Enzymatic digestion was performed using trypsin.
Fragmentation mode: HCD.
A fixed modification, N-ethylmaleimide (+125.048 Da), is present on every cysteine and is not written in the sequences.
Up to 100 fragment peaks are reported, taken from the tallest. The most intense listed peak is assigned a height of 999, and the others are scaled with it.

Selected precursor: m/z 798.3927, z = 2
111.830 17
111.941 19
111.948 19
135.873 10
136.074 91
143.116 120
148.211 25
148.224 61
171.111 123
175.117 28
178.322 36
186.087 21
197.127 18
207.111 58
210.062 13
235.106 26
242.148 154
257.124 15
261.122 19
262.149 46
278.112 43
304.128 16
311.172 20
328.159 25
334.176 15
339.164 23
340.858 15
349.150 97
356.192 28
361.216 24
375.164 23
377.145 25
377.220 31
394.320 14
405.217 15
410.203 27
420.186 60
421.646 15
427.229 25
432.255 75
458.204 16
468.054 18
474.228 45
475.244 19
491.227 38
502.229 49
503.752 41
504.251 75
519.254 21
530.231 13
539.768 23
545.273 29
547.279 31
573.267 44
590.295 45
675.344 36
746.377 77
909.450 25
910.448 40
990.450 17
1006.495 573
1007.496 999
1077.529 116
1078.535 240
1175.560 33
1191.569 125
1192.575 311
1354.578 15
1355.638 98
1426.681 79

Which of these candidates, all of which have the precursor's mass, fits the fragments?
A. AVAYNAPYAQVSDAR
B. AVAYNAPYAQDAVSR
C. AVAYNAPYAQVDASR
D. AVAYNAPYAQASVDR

Answer: B

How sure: confident, 99%
Interpreted peaks: 136.074 = Imm-Y, 143.116 = a(2), 171.111 = b(2), 175.117 = y(1), 242.148 = b(3), 262.149 = y(2), 334.176 = internal-VAY, 349.150 = internal-AYN, 361.216 = y(3), 377.220 = a(4), 405.217 = b(4), 420.186 = internal-AYNA, 432.255 = y(4), 502.229 = b(5)-NH3, 503.752 = y(9)^2, 519.254 = b(5), 547.279 = y(5), 573.267 = b(6)-NH3, 590.295 = b(6), 675.344 = y(6), 746.377 = y(7), 909.450 = y(8), 1006.495 = y(9), 1077.529 = y(10), 1191.569 = y(11)